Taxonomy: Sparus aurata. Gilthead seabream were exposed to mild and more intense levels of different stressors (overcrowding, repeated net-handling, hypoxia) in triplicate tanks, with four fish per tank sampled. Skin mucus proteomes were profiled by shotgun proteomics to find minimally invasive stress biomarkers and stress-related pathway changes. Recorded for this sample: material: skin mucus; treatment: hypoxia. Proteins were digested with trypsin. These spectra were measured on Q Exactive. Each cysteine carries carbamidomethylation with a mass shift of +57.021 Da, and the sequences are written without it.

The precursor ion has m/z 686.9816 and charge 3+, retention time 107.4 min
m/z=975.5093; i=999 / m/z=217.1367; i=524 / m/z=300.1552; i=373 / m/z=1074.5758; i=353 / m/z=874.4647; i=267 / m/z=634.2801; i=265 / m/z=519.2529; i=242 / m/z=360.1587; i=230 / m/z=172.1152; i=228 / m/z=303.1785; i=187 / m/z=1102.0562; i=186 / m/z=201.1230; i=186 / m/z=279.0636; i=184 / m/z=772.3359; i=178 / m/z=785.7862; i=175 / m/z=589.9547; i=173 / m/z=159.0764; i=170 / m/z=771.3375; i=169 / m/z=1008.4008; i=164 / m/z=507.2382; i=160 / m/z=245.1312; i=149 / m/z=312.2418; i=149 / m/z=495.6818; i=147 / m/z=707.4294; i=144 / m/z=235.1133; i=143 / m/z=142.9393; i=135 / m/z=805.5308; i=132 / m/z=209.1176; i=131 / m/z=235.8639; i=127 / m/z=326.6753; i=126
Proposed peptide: MIDLESDLEELHDSEQR
Probability: 90%
Molecular formula: C84H135N23O35S
Explained intensity: 28%
Backbone bonds with an ion: 7 of 16
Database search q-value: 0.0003
From protein: Myosin tail domain-containing protein (LOC115593208, A0A671VLB5)
Position in protein: 870-886
Taxon: Sparus aurata
Fragment annotation:
303.1785	y2+
519.2529	y4+
634.2801	y5+
771.3375	y6+
507.2382	y8++
245.1312	b2+
360.1587	b3+
217.1367	a2+